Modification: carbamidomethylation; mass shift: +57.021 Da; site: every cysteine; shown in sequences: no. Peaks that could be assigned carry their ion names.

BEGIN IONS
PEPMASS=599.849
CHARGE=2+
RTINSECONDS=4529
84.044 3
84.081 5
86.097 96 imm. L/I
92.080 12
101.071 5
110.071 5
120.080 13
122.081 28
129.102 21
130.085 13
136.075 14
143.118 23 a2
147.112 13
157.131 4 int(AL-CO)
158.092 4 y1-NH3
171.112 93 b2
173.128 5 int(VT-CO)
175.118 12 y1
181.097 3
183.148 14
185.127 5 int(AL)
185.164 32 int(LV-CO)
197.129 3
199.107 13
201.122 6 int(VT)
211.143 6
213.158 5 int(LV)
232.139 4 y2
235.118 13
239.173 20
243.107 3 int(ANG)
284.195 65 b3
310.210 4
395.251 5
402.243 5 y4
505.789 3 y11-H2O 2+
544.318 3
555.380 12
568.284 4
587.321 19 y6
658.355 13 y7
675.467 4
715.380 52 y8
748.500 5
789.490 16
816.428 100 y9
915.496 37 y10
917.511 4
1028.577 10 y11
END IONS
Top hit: VALVTGAANGIGR
Certainty: high
Next best: nothing close
Modified residues: none
Chemical formula: C51H91N17O16
Matched intensity: 69%
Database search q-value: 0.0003
Residues the ladder does not order: V1-A2, A8-N9, G10-I11

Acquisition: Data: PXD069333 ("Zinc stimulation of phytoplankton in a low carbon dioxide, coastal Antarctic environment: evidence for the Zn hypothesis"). Recorded for this sample: organism: marine phytoplankton community (marine metagenome); material: seawater particulate biomass on GFF filter; setting: coastal Antarctic surface ocean, shipboard incubation. The proteins had been digested by trypsin. Acquisition was done on Orbitrap Fusion.